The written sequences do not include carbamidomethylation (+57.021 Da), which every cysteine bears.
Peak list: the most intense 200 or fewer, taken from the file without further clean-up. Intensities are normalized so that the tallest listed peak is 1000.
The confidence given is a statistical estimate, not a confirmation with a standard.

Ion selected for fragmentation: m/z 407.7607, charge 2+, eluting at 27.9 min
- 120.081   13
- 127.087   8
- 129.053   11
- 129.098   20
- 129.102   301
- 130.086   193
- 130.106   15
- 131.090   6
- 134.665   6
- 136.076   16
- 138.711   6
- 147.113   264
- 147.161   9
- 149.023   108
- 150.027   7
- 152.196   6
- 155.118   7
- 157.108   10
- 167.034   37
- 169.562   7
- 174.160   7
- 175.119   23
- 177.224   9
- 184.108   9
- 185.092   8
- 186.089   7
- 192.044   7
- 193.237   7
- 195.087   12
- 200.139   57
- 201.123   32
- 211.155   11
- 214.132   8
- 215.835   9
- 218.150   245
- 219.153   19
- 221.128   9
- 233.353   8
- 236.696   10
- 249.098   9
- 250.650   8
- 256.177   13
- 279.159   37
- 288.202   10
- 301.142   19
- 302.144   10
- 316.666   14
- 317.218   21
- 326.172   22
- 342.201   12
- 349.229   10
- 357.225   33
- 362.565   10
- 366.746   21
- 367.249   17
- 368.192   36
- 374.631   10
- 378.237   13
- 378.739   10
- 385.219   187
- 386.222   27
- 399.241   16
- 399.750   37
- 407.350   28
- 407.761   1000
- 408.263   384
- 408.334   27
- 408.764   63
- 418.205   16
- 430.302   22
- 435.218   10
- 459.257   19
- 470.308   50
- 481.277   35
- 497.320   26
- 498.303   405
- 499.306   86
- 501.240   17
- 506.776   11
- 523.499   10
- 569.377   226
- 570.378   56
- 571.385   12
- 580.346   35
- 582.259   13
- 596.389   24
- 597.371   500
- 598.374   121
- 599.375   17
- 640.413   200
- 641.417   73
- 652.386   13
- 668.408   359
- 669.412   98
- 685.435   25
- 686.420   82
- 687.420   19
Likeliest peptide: RVEIVAK
Posterior probability: 99%
Modified residues: none | Elemental formula: C36H67N11O10 | Theoretical neutral mass: 813.5072 Da | Precursor mass error: -0.5 ppm | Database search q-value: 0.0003 | Neutral mass: 813.507 Da | Order taken from the database: R1-V2
What each peak is: 129.10 = y1-H2O; 130.09 = y1-NH3; 130.11 = y1-H2O isotope; 131.09 = y1-NH3 isotope; 147.11 = y1; 200.14 = y2-H2O; 201.12 = y2-NH3; 218.15 = y2; 219.15 = y2 isotope; 256.18 = b2; 317.22 = y3; 342.20 = internal-VEI; 357.23 = a3; 368.19 = b3-NH3; 385.22 = b3; 386.22 = b3 isotope; 407.76 = precursor^2; 408.26 = precursor^2 isotope; 408.76 = precursor^2 2nd isotope; 430.30 = y4; 470.31 = a4; 481.28 = b4-NH3; 498.30 = b4; 499.31 = b4 isotope; 569.38 = a5; 570.38 = a5 isotope; 571.39 = a5 2nd isotope; 580.35 = b5-NH3; 597.37 = b5; 598.37 = b5 isotope; 599.38 = b5 2nd isotope; 640.41 = a6; 641.42 = a6 isotope; 668.41 = b6; 669.41 = b6 isotope

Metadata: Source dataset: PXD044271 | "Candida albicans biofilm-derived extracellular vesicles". Sample organism: Candida albicans. Experimental condition: strain: SC5314; material: biofilm-derived extracellular vesicles; medium: RPMI 1640 with HEPES; time: 48 h biofilm growth. Proteins were cut into peptides with trypsin. Note that the instrument was Q Exactive HF.